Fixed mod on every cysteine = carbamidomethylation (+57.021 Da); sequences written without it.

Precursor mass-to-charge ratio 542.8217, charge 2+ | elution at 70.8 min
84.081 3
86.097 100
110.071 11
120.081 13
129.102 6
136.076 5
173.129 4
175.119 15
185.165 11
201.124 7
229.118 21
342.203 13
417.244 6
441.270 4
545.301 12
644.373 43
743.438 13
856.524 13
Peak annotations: 175.12 is y1, 417.24 is y3, 545.30 is y4, 644.37 is y5, 743.44 is y6, 856.52 is y7, 229.12 is b2, 342.20 is b3, 441.27 is b4, 201.12 is a2, 86.10 is L/I immonium
ID: LDLVVQLER - very high, 99%
Modifications: none | Formula: C48H85N13O15 | Calculated monoisotopic mass: 1083.6288 Da | Mass error: +0.0 ppm | Explained intensity: 82% | Measured neutral mass: 1083.629 Da | Stretches of unproven order: L1-D2, L7-E8

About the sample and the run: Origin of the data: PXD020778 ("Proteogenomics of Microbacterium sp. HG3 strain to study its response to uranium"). The sample derives from Microbacterium sp. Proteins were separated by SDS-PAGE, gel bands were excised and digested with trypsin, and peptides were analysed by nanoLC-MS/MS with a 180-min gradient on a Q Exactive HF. Conditions of this sample: strain: HG3. Proteolysis was carried out with trypsin. Spectra were acquired on Q Exactive HF.